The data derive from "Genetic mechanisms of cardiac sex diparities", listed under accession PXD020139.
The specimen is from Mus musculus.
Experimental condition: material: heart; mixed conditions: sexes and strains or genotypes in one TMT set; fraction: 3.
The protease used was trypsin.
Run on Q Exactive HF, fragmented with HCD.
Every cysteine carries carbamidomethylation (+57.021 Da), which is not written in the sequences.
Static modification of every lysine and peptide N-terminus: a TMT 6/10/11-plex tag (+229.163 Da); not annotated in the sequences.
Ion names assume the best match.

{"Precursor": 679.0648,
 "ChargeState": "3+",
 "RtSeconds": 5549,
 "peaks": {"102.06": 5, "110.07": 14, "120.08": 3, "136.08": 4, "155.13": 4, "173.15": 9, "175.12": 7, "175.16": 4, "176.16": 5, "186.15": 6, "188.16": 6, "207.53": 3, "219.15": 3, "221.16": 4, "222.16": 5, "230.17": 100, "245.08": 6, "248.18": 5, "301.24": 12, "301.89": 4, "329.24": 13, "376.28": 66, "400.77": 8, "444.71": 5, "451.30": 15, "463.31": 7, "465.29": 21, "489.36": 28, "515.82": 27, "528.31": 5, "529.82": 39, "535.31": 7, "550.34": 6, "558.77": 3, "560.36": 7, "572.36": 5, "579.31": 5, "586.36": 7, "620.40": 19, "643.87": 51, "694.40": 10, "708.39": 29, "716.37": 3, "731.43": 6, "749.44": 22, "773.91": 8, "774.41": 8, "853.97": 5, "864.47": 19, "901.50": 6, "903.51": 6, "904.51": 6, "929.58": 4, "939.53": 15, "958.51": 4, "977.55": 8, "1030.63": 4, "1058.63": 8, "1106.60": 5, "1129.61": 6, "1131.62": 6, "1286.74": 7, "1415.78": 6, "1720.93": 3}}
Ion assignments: 102.06: immonium E, 230.17: cleaved tag, 245.08: int. DE, 301.24: a1, 329.24: b1, 376.28: y1, 400.77: b3(2+), 465.29: b4(2+), 489.36: y2, 529.82: b5(2+), 586.36: b6(2+), 620.40: y3, 643.87: b7(2+), 708.39: b8(2+), 731.43: y4-18, 749.44: y4, 773.91: b9(2+), 774.41: b9(2+) M+1, 853.97: y10(2+), 864.47: y5, 929.58: b4, 977.55: y6, 1030.63: a5, 1058.63: b5, 1106.60: y7, 1286.74: b7, 1415.78: b8
Proposed peptides:
  VKNEEIDEMIK (confident, 99%)
Chemical formula: C81[13C]12H158N17[15N]3O27S | Monoisotopic mass: 2034.1640 Da | Explained intensity: 68% | Bond coverage: 9 of 10 | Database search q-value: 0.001 | Source protein: Myosin regulatory light chain 2, ventricular/cardiac muscle isoform (Myl2, P51667) | Taxon: Mus musculus | Cleavage: one end was not made by the enzyme